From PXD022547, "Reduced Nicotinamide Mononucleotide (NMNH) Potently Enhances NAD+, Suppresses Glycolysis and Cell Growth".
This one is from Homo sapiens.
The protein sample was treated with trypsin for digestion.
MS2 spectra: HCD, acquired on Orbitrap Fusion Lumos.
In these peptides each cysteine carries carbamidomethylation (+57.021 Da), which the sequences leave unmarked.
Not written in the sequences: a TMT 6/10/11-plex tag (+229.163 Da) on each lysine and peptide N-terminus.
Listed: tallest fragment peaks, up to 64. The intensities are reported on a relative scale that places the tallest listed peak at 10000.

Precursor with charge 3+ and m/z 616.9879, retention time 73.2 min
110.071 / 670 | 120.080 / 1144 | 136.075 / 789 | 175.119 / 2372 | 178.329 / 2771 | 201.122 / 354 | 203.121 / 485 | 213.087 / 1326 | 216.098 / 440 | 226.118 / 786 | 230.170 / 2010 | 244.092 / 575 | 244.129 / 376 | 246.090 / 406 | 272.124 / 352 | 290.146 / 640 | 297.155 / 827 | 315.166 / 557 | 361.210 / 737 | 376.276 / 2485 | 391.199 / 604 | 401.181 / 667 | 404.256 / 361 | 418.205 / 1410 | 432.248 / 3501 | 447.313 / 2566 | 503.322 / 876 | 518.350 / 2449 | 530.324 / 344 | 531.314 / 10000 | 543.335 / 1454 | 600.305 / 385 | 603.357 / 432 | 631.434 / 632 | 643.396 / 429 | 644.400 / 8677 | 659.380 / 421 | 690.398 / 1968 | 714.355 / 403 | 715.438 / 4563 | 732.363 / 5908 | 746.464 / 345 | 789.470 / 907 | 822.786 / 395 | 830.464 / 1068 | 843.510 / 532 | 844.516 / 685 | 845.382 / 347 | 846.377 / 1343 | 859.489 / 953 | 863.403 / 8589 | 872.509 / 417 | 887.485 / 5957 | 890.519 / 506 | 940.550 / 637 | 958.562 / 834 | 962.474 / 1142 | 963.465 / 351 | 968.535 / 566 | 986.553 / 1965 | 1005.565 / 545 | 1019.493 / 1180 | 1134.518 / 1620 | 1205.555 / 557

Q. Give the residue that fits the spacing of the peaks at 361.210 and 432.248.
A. A gap of 71.038 fits alanine (A), residue mass 71.037.

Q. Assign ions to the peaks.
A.
m/z 175.119: y_1
m/z 290.146: y_2
m/z 418.205: y_3
m/z 732.363: y_6
m/z 863.403: y_7
m/z 962.474: y_8
m/z 1019.493: y_9
m/z 1134.518: y_10
m/z 1205.555: y_11
m/z 361.210: b_1
m/z 432.248: b_2
m/z 531.314: b_3
m/z 644.400: b_4
m/z 715.438: b_5
m/z 830.464: b_6
m/z 887.485: b_7
m/z 986.553: b_8
m/z 401.181: y_3-NH3
m/z 600.305: y_5-H2O
m/z 714.355: y_6-H2O
m/z 846.377: y_7-NH3
m/z 968.535: b_8-H2O
m/z 404.256: a_2
m/z 503.322: a_3
m/z 859.489: a_7
m/z 958.562: a_8
m/z 201.122: internal-SL
m/z 216.098: internal-QD-CO
m/z 244.092: internal-QD
m/z 246.090: internal-MN
m/z 272.124: internal-N(deam)GV
m/z 297.155: internal-NSL-H2O
m/z 315.166: internal-NSL
m/z 230.170: cleaved tag

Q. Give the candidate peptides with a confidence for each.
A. MAVLAN(deam)GVMNSLQDR 99%

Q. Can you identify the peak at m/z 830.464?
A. mz=830.464; ion=b_6; description=the first 6 residues (MAVLAN), charge 1+